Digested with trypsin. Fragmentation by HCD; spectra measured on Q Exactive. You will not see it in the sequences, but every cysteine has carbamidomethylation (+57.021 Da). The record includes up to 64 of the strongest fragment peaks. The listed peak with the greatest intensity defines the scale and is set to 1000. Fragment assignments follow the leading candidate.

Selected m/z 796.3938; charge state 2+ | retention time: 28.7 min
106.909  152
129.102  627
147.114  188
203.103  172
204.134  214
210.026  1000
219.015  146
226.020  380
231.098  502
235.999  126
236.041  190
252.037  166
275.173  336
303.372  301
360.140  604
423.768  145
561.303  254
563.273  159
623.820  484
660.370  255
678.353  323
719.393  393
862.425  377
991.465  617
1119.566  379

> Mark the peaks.
147.114 (y1) | 204.134 (y2) | 275.173 (y3) | 561.303 (y6) | 660.370 (y7) | 862.425 (y9) | 991.465 (y10) | 1119.566 (y11) | 231.098 (b2) | 360.140 (b3) | 129.102 (y1-H2O) | 203.103 (a2)

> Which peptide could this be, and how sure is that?
- TEELKESDVGTQAGK: 0.99

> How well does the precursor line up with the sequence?
The calculated m/z comes out at 796.3941, for an error of -0.4 ppm.

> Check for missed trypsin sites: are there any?
Missed cleavages: 1; C-terminal to K5.

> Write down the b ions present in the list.
b2 and b3.

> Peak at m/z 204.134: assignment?
That peak, m/z 204.134, is y2: the last 2 residues (GK), charge 1+.